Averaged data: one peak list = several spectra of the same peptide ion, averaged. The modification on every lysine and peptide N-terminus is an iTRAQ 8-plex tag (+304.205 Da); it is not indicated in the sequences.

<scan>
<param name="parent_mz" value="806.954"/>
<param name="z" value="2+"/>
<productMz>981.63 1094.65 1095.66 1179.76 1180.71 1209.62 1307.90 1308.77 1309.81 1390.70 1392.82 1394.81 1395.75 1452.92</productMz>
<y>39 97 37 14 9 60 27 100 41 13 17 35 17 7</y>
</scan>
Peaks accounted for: 1094.65 -> y7, 1209.62 -> y8, 981.63 -> y6, 1095.66 -> y7 M+1
Call: VDISDEAQK
Estimated probability: 90%
Competing matches: n/a
Elemental formula: C55[13C]14H117N17[15N]2O24
Calculated mass: 1611.8929 Da
Explained intensity: 45%
Backbone bonds with an ion: 3 of 8

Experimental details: The sample analysed here came from Arabidopsis thaliana. Dissociation method: CID. Low-resolution MS/MS; allow 0.5 m/z on fragment masses.